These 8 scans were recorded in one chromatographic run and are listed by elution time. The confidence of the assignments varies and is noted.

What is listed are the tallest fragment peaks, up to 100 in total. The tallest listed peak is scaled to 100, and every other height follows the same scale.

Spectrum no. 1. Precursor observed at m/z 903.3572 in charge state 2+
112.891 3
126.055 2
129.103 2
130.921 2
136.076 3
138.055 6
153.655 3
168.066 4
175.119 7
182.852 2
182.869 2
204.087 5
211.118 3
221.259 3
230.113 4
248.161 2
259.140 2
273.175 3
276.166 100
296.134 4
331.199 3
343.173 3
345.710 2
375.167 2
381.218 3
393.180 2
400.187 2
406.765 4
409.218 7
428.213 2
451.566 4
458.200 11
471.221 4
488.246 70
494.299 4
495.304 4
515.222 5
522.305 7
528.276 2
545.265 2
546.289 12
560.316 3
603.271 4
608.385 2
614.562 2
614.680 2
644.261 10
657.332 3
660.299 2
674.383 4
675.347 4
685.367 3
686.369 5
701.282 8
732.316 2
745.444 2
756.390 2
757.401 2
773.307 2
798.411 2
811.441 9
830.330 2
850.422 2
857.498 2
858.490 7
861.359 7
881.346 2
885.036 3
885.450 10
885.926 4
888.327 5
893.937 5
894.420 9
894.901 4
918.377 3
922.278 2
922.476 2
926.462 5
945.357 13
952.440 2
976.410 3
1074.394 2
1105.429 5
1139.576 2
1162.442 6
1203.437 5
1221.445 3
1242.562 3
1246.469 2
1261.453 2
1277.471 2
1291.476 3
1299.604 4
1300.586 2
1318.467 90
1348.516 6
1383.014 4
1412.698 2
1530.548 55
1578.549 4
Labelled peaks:
175.119: y1
276.166: y2
488.246: y4
603.271: y5
732.316: y6
861.359: y7
1162.442: y9
1277.471: y10
1348.516: y11
1578.549: y13
343.173: b3
458.200: b4
644.261: b6
830.330: b7
945.357: b8
1074.394: b9
1203.437: b10
1318.467: b11
1530.548: b13
259.140: y2-NH3
471.221: y4-NH3
211.118: b2-NH3
Best candidate: ARDDADE[Carbamidomethyl]DEEDPDTR (very low); or ARDDAD[Carbamidomethyl]EDEEDPDTR (very low); or ARDDADED[Carbamidomethyl]EEDPDTR (very low)
The fragments leave the site open.
Neutral mass: 1804.700 Da

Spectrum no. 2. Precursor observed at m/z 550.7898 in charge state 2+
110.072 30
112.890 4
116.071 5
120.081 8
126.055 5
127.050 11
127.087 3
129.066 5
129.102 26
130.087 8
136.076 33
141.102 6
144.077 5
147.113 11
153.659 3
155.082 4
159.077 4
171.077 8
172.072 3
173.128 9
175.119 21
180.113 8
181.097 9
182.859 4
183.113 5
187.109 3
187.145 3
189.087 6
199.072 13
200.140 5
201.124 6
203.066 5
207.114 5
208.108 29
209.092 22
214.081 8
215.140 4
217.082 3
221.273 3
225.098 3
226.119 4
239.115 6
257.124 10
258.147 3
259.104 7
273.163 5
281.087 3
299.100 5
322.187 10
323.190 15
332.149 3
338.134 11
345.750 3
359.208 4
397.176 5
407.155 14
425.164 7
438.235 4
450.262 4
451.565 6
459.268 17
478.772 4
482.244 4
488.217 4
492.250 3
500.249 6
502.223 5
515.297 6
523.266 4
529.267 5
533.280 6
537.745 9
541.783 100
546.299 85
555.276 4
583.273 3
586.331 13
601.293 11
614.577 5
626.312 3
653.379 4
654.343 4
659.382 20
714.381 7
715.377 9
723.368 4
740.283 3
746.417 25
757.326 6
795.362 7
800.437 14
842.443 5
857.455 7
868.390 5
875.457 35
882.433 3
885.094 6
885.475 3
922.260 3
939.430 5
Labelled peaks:
175.119: y1
459.268: y4
546.299: y5
659.382: y6
746.417: y7
875.457: y8
438.235: y8^2
226.119: b2
555.276: b5
529.267: y5-NH3
208.108: b2-H2O
209.092: b2-NH3
338.134: b3-NH3
425.164: b4-NH3
795.362: b8-H2O
541.783: parent-H2O^2
144.077: internal GN-CO
172.072: internal GN
173.128: internal SI-CO
183.113: internal SI-H2O
189.087: internal ES-CO
199.072: internal ES-H2O
201.124: internal SI
217.082: internal ES
258.147: internal ISG
259.104: internal SGN
Best candidate: QPESISGNLR (very high)
Modified residues: none; Cleavages seen: 6 of 9; Protein match: Eukaryotic translation initiation factor 6 (TIF6, Q12522); Neutral mass: 1099.565 Da

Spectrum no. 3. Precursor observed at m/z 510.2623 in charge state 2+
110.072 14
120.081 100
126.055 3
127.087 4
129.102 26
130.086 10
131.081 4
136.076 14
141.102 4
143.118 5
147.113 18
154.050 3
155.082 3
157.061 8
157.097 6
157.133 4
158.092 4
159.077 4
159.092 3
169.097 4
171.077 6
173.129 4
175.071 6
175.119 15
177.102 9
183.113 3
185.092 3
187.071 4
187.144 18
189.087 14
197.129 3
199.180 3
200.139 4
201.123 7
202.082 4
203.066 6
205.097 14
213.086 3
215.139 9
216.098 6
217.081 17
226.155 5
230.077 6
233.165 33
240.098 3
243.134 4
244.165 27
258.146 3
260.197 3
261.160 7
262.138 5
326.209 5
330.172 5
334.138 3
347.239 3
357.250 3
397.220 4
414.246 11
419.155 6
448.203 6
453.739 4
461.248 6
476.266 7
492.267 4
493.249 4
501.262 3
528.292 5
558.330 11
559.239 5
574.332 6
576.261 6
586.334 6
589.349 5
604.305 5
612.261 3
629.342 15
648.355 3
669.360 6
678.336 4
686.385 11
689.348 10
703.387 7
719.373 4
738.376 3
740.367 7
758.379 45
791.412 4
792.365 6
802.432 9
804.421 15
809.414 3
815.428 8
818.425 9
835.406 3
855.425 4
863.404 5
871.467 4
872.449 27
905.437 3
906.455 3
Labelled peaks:
147.113: y1
244.165: y2
357.250: y3
558.330: y5
686.385: y6
815.428: y7
872.449: y8
205.097: b2
334.138: b3
129.102: y1-H2O
130.086: y1-NH3
226.155: y2-H2O
669.360: y6-NH3
855.425: y8-NH3
177.102: a2
501.262: parent-H2O^2
120.081: Imm-F
Best candidate: FGEQSNLPK (very high)
Modified residues: none; Cleavages seen: 7 of 8; Protein match: 5-methyltetrahydropteroyltriglutamate--homocysteine methyltransferase (MET6, P05694); Neutral mass: 1018.510 Da

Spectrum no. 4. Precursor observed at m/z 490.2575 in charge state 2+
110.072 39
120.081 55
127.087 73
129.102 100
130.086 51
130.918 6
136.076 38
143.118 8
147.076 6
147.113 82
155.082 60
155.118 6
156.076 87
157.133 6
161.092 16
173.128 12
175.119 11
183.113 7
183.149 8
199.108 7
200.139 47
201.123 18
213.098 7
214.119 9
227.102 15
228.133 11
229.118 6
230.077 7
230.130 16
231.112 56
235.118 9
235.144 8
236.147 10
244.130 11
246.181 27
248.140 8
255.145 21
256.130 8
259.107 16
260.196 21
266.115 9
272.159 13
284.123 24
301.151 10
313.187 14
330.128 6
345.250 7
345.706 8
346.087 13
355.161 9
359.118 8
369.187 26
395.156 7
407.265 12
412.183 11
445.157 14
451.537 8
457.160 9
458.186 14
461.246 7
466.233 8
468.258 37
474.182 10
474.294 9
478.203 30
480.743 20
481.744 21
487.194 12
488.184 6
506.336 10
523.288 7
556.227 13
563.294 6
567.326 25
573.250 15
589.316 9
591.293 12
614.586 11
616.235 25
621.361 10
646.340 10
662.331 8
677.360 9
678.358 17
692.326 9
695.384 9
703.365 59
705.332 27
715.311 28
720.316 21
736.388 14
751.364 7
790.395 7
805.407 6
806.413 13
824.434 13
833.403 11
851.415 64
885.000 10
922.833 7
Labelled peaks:
147.113: y1
260.196: y2
407.265: y3
506.336: y4
621.361: y5
736.388: y6
851.415: y7
244.130: b2
474.182: b4
573.250: b5
720.316: b6
833.403: b7
129.102: y1-H2O
130.086: y1-NH3
227.102: b2-NH3
457.160: b4-NH3
556.227: b5-NH3
692.326: a6
805.407: a7
481.744: parent-NH3^2
330.128: internal DDV
346.087: internal DDD
445.157: internal DDDV
120.081: Imm-F
Best candidate: KDDDVFLK (very high)
Modified residues: none; Cleavages seen: 7 of 7; Protein match: Tryptophan--tRNA ligase, cytoplasmic (WRS1, Q12109); Neutral mass: 978.500 Da

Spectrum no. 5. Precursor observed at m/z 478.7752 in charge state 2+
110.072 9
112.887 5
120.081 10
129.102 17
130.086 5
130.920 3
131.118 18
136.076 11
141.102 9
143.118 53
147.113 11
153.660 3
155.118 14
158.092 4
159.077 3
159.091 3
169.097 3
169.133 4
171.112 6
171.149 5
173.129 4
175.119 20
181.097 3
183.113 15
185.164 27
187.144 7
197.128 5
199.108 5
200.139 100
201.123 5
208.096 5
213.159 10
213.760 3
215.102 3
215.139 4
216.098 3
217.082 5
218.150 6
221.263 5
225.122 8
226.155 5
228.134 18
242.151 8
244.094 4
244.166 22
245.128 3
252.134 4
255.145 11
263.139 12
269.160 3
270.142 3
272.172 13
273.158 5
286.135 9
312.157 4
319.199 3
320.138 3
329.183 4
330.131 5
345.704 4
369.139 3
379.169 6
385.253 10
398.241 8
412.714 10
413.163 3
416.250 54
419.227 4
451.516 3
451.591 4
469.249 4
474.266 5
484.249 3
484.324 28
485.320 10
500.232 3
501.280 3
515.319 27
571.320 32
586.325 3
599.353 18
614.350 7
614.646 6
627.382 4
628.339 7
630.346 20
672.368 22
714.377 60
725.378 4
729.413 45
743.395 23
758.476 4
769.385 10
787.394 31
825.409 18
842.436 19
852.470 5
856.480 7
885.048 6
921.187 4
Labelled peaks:
147.113: y1
218.150: y2
319.199: y3
416.250: y4
515.319: y5
630.346: y6
729.413: y7
228.134: b2
129.102: y1-H2O
130.086: y1-NH3
201.123: y2-NH3
398.241: y4-H2O
200.139: a2
312.157: internal DVP
Best candidate: NIVDVPTAK (very high)
Modified residues: none; Cleavages seen: 7 of 8; Protein match: Bifunctional purine biosynthesis protein ADE17 (ADE17, P38009); Neutral mass: 955.536 Da

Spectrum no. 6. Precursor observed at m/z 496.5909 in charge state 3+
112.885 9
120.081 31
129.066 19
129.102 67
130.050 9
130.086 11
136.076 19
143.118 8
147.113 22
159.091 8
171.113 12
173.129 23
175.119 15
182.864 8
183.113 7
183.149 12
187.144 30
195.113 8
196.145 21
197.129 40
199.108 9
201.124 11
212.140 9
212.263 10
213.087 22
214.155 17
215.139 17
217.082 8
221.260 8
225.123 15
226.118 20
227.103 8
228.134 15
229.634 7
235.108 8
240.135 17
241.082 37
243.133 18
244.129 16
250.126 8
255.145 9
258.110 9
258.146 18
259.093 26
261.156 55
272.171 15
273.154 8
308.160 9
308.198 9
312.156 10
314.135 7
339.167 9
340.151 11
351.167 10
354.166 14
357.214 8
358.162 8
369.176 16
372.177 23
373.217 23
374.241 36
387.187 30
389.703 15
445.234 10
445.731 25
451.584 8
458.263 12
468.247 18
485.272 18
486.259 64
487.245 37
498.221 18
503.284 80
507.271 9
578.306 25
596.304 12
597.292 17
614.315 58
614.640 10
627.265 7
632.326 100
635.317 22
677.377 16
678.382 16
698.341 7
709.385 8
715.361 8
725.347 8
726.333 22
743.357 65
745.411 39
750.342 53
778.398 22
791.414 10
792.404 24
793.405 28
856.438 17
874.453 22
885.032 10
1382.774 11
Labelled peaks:
147.113: y1
261.156: y2
374.241: y3
503.284: y4
632.326: y5
745.411: y6
874.453: y7
258.146: b2
387.187: b3
486.259: b4
614.315: b5
743.357: b6
856.438: b7
129.102: y1-H2O
130.086: y1-NH3
244.129: y2-NH3
357.214: y3-NH3
485.272: y4-H2O
240.135: b2-H2O
369.176: b3-H2O
468.247: b4-H2O
596.304: b5-H2O
597.292: b5-NH3
725.347: b6-H2O
726.333: b6-NH3
458.263: a4
715.361: a6
215.139: internal EL-CO
225.123: internal EL-H2O
228.134: internal VQ
241.082: internal EE-H2O
243.133: internal EL
258.110: internal QE
259.093: internal EE
340.151: internal EEV-H2O
354.166: internal ELE-H2O
358.162: internal EEV
372.177: internal ELE
Best candidate: KEEVQELEELNK (low); or KEEVQEIEELNK (low)
Leucine and isoleucine cannot be told apart here.
Neutral mass: 1486.751 Da

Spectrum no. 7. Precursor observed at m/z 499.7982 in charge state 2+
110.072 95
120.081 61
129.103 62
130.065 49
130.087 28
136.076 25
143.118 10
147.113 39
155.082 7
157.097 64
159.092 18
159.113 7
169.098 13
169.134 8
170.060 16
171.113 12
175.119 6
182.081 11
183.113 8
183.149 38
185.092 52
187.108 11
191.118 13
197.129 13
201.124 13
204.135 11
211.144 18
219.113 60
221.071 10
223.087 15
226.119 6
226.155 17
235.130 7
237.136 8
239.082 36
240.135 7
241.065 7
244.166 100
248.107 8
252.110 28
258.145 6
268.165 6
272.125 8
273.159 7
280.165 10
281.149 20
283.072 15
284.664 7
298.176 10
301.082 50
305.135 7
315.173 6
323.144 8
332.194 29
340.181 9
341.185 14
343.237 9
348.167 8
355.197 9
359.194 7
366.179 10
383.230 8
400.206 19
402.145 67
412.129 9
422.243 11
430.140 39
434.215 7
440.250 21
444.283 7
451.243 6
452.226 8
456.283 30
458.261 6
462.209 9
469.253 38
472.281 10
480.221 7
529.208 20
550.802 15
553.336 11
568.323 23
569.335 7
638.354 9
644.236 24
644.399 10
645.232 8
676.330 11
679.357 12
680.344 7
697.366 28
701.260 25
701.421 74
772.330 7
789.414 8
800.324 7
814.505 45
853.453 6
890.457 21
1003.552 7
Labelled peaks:
147.113: y1
244.166: y2
343.237: y3
444.283: y4
644.399: y6
701.421: y7
814.505: y8
456.283: y9^2
185.092: b2
298.176: b3
355.197: b4
129.103: y1-H2O
130.087: y1-NH3
226.155: y2-H2O
280.165: b3-H2O
638.354: b7-H2O
157.097: a2
240.135: internal LGS-H2O
258.145: internal LGS
268.165: internal PLG
359.194: internal GSLT
Best candidate: SPLGSLTVPK (very high)
Modified residues: none; Cleavages seen: 8 of 9; Protein match: Nicotinamidase (PNC1, P53184); Neutral mass: 997.582 Da

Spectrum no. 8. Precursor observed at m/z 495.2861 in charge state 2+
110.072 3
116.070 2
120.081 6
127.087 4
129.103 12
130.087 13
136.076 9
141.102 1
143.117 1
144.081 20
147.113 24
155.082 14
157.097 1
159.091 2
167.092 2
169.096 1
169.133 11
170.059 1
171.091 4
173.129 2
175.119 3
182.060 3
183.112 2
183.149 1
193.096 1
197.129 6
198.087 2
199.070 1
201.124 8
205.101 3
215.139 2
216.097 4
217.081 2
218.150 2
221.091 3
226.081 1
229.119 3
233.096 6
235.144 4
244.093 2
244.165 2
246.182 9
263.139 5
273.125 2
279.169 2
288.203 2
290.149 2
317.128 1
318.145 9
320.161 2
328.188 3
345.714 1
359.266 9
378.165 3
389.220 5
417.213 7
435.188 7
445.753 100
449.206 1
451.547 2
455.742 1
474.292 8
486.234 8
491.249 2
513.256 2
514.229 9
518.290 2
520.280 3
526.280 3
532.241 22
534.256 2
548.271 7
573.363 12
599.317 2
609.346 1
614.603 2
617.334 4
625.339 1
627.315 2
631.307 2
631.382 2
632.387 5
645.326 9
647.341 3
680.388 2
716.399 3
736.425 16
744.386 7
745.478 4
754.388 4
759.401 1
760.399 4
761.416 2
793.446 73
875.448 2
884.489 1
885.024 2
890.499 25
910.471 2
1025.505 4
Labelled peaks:
147.113: y1
246.182: y2
359.266: y3
474.292: y4
573.363: y5
736.425: y6
793.446: y7
890.499: y8
445.753: y8^2
197.129: b2
417.213: b4
631.307: b6
744.386: b7
129.103: y1-H2O
130.087: y1-NH3
169.133: a2
389.220: a4
716.399: a7
127.087: internal PG-CO
155.082: internal PG
193.096: internal GY-CO
201.124: internal DI-CO
221.091: internal GY
229.119: internal DI
235.144: internal YV-CO
263.139: internal YV
318.145: internal PGY
320.161: internal GYV
328.188: internal VDI
378.165: internal YVD
435.188: internal GYVD
491.249: internal YVDI
532.241: internal PGYVD
645.326: internal PGYVDI
136.076: Imm-Y
Best candidate: VPGYVDIVK (very high)
Modified residues: none; Cleavages seen: 8 of 8; Neutral mass: 988.558 Da

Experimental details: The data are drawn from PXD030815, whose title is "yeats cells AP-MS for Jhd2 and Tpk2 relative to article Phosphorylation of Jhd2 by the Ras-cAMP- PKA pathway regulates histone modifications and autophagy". Biological source: Saccharomyces cerevisiae. Yeast grown in YPD to OD600 1.0; bead-beater lysis; anti-FLAG or IgG bead pull-down of tagged bait; on-bead reduction, alkylation, trypsin digestion; C18 desalting; nanoLC (PepMap C18, 70 min gradient) on Q Exactive HF, DDA; Proteome Discoverer search with phosphosites. Sample conditions: material: affinity-purified protein complexes from cell lysate; medium: YPD rich medium; time: grown to OD600 1.0; extract: anti-FLAG or IgG bead affinity purification, on-bead trypsin digest. Protease: trypsin. For these measurements the instrument was Q Exactive HF and fragmentation was done by HCD.